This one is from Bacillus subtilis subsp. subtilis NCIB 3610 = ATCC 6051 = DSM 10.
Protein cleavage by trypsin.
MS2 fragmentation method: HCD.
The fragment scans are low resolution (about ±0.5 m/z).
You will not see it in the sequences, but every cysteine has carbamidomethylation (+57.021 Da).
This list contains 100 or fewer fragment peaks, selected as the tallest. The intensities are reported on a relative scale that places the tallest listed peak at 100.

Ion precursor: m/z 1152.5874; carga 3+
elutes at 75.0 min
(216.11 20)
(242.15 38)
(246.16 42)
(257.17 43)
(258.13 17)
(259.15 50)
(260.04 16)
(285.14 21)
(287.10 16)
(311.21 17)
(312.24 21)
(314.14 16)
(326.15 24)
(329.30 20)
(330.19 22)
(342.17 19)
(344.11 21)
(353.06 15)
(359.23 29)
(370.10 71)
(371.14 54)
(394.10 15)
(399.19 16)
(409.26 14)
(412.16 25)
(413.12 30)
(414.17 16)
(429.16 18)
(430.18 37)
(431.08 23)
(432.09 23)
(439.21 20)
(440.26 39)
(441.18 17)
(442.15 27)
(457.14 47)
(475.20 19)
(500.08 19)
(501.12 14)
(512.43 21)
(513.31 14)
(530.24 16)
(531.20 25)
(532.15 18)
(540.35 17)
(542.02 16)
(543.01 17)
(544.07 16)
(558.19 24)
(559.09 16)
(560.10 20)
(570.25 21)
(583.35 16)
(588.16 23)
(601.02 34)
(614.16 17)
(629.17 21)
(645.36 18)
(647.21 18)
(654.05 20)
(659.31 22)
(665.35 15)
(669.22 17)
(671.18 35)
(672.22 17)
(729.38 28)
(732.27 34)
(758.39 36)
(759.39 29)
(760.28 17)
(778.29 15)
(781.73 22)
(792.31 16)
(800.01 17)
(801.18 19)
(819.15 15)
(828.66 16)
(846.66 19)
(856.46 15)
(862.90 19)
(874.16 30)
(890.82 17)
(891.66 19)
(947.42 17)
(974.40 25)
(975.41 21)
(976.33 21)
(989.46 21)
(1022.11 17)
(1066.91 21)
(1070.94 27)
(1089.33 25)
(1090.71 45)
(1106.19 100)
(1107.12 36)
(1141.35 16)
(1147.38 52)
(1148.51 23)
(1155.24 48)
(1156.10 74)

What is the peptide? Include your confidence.
IGAQSMTESEIVANMIAQLIEHDTDLNTALVK
Confidence: confident
Next best: none

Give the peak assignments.
- 370.10: b4
- 1147.38: b11
- 1155.24: y21^2+
- 457.14: b5
- 246.16: y2
- 242.15: b3
- 430.18: y4
- 758.39: y7
- 874.16: b17^2+
- 359.23: y3
- 974.40: y9
- 531.20: y5
- 588.16: b6
- 1148.51: b11 M+1
- 342.17: y3-17 or a4
- 645.36: y6
- 890.82: y16^2+
- 947.42: y17^2+
- 353.06: b4-17

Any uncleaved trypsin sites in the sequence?
The peptide contains none.

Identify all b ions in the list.
b3, b4, b5, b6, b11 and b17.

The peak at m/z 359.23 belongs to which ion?
The annotation at m/z 359.23 is y3, which stands for the last 3 residues (LVK), charge 1+.